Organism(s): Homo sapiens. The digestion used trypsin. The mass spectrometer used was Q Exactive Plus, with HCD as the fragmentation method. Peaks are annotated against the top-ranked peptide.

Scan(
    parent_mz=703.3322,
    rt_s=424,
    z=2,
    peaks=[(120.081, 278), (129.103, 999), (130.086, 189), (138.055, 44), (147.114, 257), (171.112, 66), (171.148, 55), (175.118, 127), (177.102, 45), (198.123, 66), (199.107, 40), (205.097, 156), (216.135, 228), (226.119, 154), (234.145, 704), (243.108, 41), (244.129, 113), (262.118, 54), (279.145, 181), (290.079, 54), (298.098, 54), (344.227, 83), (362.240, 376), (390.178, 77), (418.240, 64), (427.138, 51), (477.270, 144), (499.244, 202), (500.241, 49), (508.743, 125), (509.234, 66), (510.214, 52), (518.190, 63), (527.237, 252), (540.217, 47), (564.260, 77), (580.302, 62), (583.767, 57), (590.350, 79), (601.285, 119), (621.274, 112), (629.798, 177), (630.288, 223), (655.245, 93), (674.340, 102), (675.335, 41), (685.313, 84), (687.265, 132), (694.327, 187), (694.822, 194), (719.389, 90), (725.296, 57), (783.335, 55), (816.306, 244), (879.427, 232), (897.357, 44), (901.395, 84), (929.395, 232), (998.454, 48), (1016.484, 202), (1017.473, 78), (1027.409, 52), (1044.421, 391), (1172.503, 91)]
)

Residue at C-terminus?
Lysine, K.

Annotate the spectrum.
y1 +K (147.11); y2 +S (234.15); y3 +K (362.24); y4 +D (477.27); y5 +I (590.35); y6 +E (719.39); y7 +C[Carbamidomethyl] (879.43); y8 +H (1016.48); y8++ (508.74); y10++ +GQ (601.29); y11++ +G (629.80); b2 +FG (205.10); b3 +G (262.12); b4 +Q (390.18); b5 +H (527.24); b6 +C[Carbamidomethyl] (687.27); b7 +E (816.31); b8 +I (929.40); b9 +D (1044.42); b10 +K (1172.50); b11++ +S (630.29); y1-H2O (129.10); y1-NH3 (130.09); y2-H2O (216.14); y3-H2O (344.23); y9-NH3++ (564.26); b5-H2O (509.23); b5-NH3 (510.21); b9-NH3 (1027.41); b11-H2O++ (621.27); a2 (177.10); a5 (499.24); a8 (901.40); precursor-H2O++ (694.33); precursor-NH3++ (694.82); internal GGQ (243.11); internal DK (244.13); internal C[Carbamidomethyl]E (290.08); internal HC[Carbamidomethyl] (298.10); internal HC[Carbamidomethyl]E (427.14); internal C[Carbamidomethyl]EID (518.19); imm F (120.08)

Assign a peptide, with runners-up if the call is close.
FGGQHC[Carbamidomethyl]EIDKSK
ID confidence: 0.99
Alternatives: nothing close

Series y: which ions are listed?
y1, y2, y3, y4, y5, y6, y7, y8, y10 and y11.

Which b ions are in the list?
b2, b3, b4, b5, b6, b7, b8, b9, b10 and b11.

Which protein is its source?
Urokinase-type plasminogen activator (PLAU, P00749), residues 57 to 68.

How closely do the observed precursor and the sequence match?
The calculated m/z comes out at 703.3301, for an error of +3.0 ppm.